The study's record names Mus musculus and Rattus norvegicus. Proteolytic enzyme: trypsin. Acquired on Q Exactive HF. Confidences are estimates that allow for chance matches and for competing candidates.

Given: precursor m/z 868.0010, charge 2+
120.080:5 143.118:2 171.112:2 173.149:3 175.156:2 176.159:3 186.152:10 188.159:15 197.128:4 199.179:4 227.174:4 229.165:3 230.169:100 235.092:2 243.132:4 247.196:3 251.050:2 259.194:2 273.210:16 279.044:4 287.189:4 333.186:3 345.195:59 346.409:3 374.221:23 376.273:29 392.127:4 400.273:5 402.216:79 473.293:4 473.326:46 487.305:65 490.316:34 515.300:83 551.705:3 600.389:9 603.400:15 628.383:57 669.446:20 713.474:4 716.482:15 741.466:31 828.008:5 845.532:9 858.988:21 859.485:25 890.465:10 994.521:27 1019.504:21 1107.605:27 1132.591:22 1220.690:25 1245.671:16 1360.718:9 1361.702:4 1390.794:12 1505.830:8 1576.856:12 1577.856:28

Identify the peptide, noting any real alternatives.
[+229.1629]-DGIILC[+45.9877]ELINK[+229.1629]
Reliability: 0.90

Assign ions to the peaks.
143.118 is GI-CO internal; 171.112 is GI internal; 199.179 is II-CO internal; 227.174 is II internal; 230.169 is intact tag; 243.132 is EL internal; 251.050 is C[+45.9877]E-CO internal; 279.044 is C[+45.9877]E internal; 345.195 is b1; 374.221 is a2; 376.273 is y1; 392.127 is LC[+45.9877]E internal; 402.216 is b2; 473.293 is y2-NH3; 487.305 is a3; 490.316 is y2; 515.300 is b3; 600.389 is a4; 603.400 is y3; 628.383 is b4; 713.474 is a5; 716.482 is y4; 741.466 is b5; 845.532 is y5; 858.988 is parent-H2O^2; 859.485 is parent-NH3^2; 890.465 is b6; 994.521 is y6; 1019.504 is b7; 1107.605 is y7; 1132.591 is b8; 1220.690 is y8; 1245.671 is b9; 1390.794 is y10